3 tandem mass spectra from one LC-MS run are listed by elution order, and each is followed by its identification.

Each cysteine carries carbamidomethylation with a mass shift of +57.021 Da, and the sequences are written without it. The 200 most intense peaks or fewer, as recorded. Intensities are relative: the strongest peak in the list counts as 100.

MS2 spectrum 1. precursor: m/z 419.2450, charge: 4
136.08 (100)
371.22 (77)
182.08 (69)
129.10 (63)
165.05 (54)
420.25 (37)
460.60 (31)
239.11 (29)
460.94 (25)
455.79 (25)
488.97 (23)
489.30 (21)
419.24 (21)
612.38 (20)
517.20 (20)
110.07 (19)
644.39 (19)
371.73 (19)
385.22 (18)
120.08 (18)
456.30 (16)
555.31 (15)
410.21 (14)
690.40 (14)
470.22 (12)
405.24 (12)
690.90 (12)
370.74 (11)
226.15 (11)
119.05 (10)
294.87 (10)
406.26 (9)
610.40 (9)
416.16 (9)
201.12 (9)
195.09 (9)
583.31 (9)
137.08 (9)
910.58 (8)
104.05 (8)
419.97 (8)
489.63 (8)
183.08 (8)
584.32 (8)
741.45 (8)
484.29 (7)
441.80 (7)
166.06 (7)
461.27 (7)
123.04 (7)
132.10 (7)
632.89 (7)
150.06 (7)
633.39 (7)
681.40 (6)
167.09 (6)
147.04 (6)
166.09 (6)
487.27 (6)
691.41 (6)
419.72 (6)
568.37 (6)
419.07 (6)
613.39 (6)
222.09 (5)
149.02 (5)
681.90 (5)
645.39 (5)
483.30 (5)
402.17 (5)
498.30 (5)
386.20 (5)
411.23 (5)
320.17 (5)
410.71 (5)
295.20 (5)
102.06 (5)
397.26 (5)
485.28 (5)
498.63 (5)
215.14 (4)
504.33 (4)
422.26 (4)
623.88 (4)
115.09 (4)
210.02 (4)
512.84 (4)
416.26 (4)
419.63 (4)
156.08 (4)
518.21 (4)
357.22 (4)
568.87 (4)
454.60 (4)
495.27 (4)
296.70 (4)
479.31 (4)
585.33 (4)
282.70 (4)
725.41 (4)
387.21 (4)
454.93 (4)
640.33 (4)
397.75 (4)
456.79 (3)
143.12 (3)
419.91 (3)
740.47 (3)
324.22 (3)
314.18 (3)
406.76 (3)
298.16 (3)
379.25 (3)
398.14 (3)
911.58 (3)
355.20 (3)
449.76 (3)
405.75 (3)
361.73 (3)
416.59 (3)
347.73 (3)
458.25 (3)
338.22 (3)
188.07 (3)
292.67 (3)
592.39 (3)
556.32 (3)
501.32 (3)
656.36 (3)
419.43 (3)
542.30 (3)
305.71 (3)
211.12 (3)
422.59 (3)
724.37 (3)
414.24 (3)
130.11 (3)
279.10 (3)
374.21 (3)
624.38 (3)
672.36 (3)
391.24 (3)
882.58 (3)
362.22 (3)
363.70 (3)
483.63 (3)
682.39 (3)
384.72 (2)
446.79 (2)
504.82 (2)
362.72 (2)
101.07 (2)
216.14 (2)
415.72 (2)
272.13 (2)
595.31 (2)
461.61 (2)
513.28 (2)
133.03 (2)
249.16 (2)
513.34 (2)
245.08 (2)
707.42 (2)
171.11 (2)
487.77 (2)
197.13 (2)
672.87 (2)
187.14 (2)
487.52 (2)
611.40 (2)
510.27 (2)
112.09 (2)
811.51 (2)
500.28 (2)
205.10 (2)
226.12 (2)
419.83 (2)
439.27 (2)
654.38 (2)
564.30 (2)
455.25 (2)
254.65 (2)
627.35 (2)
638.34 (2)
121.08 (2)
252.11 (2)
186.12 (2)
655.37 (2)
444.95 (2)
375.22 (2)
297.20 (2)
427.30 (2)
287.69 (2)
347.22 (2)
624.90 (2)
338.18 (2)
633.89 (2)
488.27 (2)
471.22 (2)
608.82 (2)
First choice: RVEVKKAVPKEDIY
Estimated probability: 99%
Formula: C76H128N20O22
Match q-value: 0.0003
Protein match: Heterogeneous nuclear ribonucleoprotein A0 (HNRNPA0, Q13151)
Residues: 167-180
Termini: one end was not made by the enzyme
Order not fixed by the main ion series: R1-E3, P9-K10
Peak assignments: 136.08 [imm(Y)], 182.08 [y1], 460.60 [b12^3+], 460.94 [b12^3+ iso1], 455.79 [b8^2+], 419.24 [precursor^4+], 612.38 [b5], 385.22 [b3], 120.08 [b2-NH3^2+], 456.30 [a4], 690.40 [b12^2+], 470.22 [PKED internal], 690.90 [b12^2+ iso1], 370.74 [b6^2+], 406.26 [b7^2+], 583.31 [PKEDI internal], 137.08 [imm(Y) iso1], 910.58 [b8], 183.08 [y1 iso1], 484.29 [b4], 461.27 [b12^3+ iso2], 632.89 [b11^2+], 633.39 [b11^2+ iso1], 681.40 [b12-H2O^2+], 691.41 [b12^2+ iso2], 568.37 [b10^2+], 613.39 [b5 iso1], 681.90 [b12-H2O^2+ iso1], 498.30 [b13^3+], 102.06 [imm(E)], 397.26 [b7-H2O^2+], 498.63 [b13^3+ iso1], 422.26 [b11^3+], 623.88 [b11-H2O^2+], 357.22 [a3], 568.87 [b10^2+ iso1], 397.75 [b7-H2O^2+ iso1], 406.76 [b7^2+ iso1], 379.25 [b10^3+], 911.58 [b8 iso1], 355.20 [PKE internal], 361.73 [b6-H2O^2+], 422.59 [b11^3+ iso1], 624.38 [b11-H2O^2+ iso1], 446.79 [b8-H2O^2+], 461.61 [b12^3+ iso3], 112.09 [imm(R-NH3)], 811.51 [b7], 427.30 [VKKA internal], 633.89 [b11^2+ iso2], 471.22 [PKED internal iso1]

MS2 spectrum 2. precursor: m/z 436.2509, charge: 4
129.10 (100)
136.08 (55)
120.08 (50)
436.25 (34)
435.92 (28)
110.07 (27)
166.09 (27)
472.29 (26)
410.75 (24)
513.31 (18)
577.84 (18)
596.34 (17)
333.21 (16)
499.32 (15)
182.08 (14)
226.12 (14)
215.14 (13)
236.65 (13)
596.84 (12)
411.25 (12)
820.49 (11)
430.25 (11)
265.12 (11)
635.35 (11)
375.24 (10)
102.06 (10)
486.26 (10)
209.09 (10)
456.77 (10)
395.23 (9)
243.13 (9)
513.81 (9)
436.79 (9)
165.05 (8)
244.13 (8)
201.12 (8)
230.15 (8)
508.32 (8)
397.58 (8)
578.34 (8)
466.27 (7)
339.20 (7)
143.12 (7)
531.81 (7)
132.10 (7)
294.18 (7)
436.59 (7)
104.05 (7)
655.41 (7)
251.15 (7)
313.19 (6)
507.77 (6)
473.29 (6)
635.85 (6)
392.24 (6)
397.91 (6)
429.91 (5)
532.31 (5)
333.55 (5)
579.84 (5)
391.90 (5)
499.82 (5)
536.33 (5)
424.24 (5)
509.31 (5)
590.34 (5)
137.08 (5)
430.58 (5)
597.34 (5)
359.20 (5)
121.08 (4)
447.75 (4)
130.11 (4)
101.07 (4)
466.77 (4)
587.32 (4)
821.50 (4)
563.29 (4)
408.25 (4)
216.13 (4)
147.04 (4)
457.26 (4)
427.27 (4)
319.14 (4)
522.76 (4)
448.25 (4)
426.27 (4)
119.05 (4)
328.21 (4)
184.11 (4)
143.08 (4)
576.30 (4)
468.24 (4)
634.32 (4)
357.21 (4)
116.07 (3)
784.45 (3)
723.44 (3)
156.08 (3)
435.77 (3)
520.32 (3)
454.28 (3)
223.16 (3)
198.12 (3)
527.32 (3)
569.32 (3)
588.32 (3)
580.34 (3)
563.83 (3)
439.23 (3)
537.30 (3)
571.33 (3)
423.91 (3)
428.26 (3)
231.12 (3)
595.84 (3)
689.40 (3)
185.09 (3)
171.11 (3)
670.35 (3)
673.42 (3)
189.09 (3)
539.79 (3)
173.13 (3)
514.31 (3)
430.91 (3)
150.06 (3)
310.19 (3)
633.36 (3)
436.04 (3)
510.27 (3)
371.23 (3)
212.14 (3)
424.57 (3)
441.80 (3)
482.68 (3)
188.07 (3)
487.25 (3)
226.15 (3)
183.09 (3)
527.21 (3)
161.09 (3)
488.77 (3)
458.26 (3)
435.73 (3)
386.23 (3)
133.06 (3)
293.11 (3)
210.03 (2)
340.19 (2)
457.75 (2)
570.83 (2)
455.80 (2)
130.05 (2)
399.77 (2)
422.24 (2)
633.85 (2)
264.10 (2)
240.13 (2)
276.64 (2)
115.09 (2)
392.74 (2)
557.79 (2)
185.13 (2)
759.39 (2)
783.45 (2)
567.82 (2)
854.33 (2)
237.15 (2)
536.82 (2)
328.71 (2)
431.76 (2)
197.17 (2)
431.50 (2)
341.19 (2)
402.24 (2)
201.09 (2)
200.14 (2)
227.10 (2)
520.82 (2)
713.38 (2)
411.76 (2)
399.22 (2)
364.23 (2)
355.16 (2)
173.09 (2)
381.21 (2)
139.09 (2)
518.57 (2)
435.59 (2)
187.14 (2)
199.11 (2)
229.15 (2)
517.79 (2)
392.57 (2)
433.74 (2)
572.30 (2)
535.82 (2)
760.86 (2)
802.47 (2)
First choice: DVRKRSLGLEDPSRL with an M+1 precursor
Estimated probability: 99%
Formula: C73H129N25O24
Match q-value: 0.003
Protein match: DDB1- and CUL4-associated factor 6 (DCAF6, Q58WW2)
Residues: 13-27
Order not fixed by the main ion series: D1-L7, S13-R14
Peak assignments: 472.29 [y4], 513.31 [b9^2+], 577.84 [b10^2+], 236.65 [y4^2+], 635.35 [b11^2+], 375.24 [y3], 102.06 [imm(E)], 456.77 [b8^2+], 513.81 [b9^2+ iso1], 578.34 [b10^2+ iso1], 132.10 [y1], 473.29 [y4 iso1], 635.85 [b11^2+ iso1], 424.24 [b11^3+ iso1], 587.32 [y5], 454.28 [y4-H2O], 569.32 [b10-NH3^2+], 588.32 [y5 iso1], 537.30 [b14^3+], 423.91 [b11^3+], 428.26 [b7^2+], 424.57 [b11^3+ iso2], 237.15 [y4^2+ iso1]

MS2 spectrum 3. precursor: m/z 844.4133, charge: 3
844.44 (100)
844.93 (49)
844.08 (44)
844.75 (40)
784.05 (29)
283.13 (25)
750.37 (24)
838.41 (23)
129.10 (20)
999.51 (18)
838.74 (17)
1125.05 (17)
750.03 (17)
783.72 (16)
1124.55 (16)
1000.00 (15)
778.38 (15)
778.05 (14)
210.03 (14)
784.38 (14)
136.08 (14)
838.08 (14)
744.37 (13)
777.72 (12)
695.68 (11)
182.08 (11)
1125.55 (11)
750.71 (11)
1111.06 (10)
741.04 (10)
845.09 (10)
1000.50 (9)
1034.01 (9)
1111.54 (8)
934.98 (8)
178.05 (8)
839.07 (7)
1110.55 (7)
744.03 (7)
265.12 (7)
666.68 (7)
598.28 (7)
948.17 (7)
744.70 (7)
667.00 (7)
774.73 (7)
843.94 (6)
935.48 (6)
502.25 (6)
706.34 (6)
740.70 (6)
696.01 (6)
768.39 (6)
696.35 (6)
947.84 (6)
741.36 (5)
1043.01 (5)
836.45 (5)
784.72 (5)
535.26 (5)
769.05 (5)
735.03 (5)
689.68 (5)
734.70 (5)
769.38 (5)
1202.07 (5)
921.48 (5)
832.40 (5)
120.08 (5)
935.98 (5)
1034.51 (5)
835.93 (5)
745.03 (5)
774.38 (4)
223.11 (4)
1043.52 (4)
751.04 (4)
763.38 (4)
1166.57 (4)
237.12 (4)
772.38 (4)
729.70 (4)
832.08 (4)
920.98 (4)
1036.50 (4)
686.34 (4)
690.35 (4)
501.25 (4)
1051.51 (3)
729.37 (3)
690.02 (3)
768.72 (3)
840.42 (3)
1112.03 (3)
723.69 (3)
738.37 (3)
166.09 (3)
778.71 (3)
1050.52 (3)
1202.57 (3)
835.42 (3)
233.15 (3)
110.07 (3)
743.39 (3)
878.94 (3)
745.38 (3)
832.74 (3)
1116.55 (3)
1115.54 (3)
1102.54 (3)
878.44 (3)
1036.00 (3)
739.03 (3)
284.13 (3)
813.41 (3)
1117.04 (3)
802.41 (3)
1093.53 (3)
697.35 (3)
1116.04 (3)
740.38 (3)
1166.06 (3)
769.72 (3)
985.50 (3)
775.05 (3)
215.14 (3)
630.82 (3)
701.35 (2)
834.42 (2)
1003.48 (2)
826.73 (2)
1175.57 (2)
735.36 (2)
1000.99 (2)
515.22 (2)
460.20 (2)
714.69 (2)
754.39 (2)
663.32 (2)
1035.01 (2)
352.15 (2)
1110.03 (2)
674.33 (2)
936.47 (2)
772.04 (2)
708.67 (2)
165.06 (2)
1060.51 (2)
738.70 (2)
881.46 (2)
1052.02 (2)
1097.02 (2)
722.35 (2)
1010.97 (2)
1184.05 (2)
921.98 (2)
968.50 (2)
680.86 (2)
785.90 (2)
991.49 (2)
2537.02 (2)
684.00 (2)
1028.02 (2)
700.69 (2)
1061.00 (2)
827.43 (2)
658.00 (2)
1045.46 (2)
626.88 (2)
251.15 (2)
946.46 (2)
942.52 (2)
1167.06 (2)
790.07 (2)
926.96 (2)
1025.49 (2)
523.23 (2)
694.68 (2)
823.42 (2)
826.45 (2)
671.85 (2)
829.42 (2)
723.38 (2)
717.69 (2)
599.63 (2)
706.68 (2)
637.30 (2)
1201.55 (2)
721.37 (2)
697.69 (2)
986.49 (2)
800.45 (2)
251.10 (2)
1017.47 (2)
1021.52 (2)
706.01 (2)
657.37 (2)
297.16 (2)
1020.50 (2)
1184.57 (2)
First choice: KSEDEANRDRVAAKNALESYTY with an M+1 precursor
Estimated probability: 99%
Formula: C106H168N32O40
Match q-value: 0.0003
Protein match: Heat shock-related 70 kDa protein 2 (HSPA2, P54652)
Residues: 529-550
Order not fixed by the main ion series: K1-E3, E5-D9, V11-A12, A13-K14, N15-A16
Peak assignments: 283.13 [y2], 838.41 [precursor-H2O^3+ iso1], 999.51 [b18^2+], 838.74 [precursor-H2O^3+ iso2], 1125.05 [b20^2+ iso1], 1124.55 [b20^2+], 1000.00 [b18^2+ iso1], 136.08 [imm(Y)], 838.08 [precursor-H2O^3+], 182.08 [y1], 1125.55 [b20^2+ iso2], 1000.50 [b18^2+ iso2], 1034.01 [b19-H2O^2+], 934.98 [b17^2+], 839.07 [precursor-H2O^3+ iso3], 265.12 [y2-H2O], 935.48 [b17^2+ iso1], 1043.01 [b19^2+], 935.98 [b17^2+ iso2], 1034.51 [b19-H2O^2+ iso1], 1043.52 [b19^2+ iso1], 1166.57 [b21-NH3^2+], 1036.50 [y18^2+ iso1], 686.34 [b12^2+], 743.39 [y13^2+], 878.94 [b16^2+ iso1], 1116.55 [b20-H2O^2+ iso2], 1115.54 [b20-H2O^2+], 878.44 [b16^2+], 1036.00 [y18^2+], 284.13 [y2 iso1], 1093.53 [y19^2+], 1116.04 [b20-H2O^2+ iso1], 1166.06 [b21-H2O^2+], 834.42 [b15-NH3^2+], 515.22 [y4-H2O], 460.20 [b4], 1035.01 [b19-H2O^2+ iso2], 352.15 [SYT internal], 936.47 [b17^2+ iso3], 785.90 [b14^2+], 1045.46 [b9], 1167.06 [b21-NH3^2+ iso1], 926.96 [y16-H2O^2+], 523.23 [b9^2+], 1201.55 [b10]

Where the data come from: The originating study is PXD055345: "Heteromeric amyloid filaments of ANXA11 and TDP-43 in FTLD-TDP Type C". The biological source of the sample is Homo sapiens. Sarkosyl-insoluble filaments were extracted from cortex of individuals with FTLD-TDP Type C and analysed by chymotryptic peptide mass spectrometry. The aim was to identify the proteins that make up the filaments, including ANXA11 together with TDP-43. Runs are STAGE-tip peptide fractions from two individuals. Sarkosyl-insoluble filaments, HFIP disassembly, urea, reduction/alkylation, chymotrypsin digestion, STAGE-tip fractionation (5-60% MeCN), nanoLC C18, Q Exactive Plus, DDA top15. Conditions of this sample: material: prefrontal cortex, sarkosyl-insoluble filament extract; clinical group: FTLD-TDP type C; extract: sarkosyl-insoluble, chymotrypsin digest; fraction: 3. Proteins were proteolysed with chymotrypsin. Spectra were recorded on Q Exactive Plus using HCD fragmentation.